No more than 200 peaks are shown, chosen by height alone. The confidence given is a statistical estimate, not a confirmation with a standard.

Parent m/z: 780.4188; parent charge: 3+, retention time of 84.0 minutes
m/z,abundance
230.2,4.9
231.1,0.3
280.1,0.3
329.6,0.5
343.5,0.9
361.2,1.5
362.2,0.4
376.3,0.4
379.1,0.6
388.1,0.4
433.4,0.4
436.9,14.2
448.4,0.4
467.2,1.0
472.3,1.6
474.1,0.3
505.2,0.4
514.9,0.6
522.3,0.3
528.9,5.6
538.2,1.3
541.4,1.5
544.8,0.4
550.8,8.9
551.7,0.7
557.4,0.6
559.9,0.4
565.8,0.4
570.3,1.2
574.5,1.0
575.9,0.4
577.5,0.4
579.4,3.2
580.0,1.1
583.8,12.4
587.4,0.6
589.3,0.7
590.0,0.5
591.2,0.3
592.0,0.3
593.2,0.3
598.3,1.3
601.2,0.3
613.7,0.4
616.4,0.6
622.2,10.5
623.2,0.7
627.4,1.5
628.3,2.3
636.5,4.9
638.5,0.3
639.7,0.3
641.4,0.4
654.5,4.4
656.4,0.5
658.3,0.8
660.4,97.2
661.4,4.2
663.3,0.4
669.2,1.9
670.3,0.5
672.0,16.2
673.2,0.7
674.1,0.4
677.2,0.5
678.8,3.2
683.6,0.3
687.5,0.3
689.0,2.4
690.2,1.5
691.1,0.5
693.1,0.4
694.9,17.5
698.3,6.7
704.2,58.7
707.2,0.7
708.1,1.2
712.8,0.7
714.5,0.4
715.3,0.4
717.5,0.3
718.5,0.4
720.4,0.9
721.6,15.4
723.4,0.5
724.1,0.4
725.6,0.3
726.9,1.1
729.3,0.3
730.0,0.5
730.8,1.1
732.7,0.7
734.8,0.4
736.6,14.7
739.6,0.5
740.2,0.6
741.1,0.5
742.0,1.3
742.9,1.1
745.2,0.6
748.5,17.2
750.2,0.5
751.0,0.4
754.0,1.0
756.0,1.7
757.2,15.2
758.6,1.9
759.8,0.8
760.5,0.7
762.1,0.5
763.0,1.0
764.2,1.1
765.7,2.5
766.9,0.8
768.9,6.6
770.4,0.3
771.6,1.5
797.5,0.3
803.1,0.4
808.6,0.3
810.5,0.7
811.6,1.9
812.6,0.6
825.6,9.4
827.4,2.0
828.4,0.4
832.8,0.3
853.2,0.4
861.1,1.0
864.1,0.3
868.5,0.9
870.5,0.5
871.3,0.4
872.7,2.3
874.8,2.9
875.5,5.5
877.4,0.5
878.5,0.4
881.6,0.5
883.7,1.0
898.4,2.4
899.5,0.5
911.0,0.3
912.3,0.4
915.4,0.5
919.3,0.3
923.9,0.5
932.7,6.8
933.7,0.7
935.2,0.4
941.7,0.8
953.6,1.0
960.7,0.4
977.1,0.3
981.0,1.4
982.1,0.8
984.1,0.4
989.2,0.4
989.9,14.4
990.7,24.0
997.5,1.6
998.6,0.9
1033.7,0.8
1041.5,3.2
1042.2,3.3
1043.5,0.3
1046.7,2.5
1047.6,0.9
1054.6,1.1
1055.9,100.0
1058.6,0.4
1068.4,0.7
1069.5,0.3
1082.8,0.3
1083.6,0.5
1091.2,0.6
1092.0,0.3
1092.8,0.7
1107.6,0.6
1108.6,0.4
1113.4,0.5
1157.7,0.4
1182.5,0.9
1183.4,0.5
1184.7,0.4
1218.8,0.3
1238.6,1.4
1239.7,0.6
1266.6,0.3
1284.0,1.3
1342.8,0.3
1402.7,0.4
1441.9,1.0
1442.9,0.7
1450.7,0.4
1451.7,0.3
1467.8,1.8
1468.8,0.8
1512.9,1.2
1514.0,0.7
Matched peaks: 230.2 -> y2 | 436.9 -> b4(2+) | 528.9 -> b6(2+) | 550.8 -> b12(3+) | 579.4 -> b7(2+) | 583.8 -> b13(3+) | 622.2 -> b14(3+) | 636.5 -> b8(2+) | 660.4 -> b15(3+) | 672.0 -> b9(2+) | 704.2 -> b16(3+) | 721.6 -> b10(2+) | 736.6 -> b17(3+) | 757.2 -> b11(2+) | 825.6 -> b12(2+) | 872.7 -> b4 | 875.5 -> b13(2+) | 898.4 -> y8 | 899.5 -> y8 M+1 | 932.7 -> b14(2+) | 989.9 -> b15(2+) | 1046.7 -> b16-18(2+) | 1055.9 -> b16(2+)
Call: [+229.1629]-K[+229.1629]VADALTNAVAHVDDMPN
Posterior probability: 0.99
Formula: C95[13C]8H169N25[15N]2O32S; Theoretical neutral mass: 2338.2357 Da; Mass error: -0.5 ppm; Bonds covered: 13 of 17; Source protein: Hemoglobin subunit alpha (HBA1, P69905); Taxon: Homo sapiens; Measured neutral mass: 2338.235 Da; Specificity: one end was not made by the enzyme; Order not shown by the fragments: K1-D4, A5-L6

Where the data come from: Origin (species): Homo sapiens. Exploratory study of the host proteome in bronchoalveolar lavage fluid supernatant from tuberculosis patients, comparing active pretreatment TB cases with clinically cured patients at the end of standard 6-month therapy (one of whom later relapsed). All ten patient samples were multiplexed in a single TMT 10-plex set and fractionated into 10 fractions before LC-MS. BALF supernatant filtered, concentrated, albumin/IgG depleted, acetone precipitated, FASP trypsin digestion, TMT 10-plex labelling, pooled, C18 StageTip high-pH fractionation (10 fractions); nanoLC C18, Orbitrap Fusion Lumos, positive DDA SPS-MS3. The sample: material: bronchoalveolar lavage fluid supernatant; mixed groups: active TB pretreatment and end of treatment in one TMT set; extract: albumin and IgG depleted, C18 StageTip fractionated peptides; fraction: fraction 6. The digestion used trypsin. Spectra from Orbitrap Fusion Lumos, fragmentation method CID. Expect fragment mass errors of up to 0.5 m/z.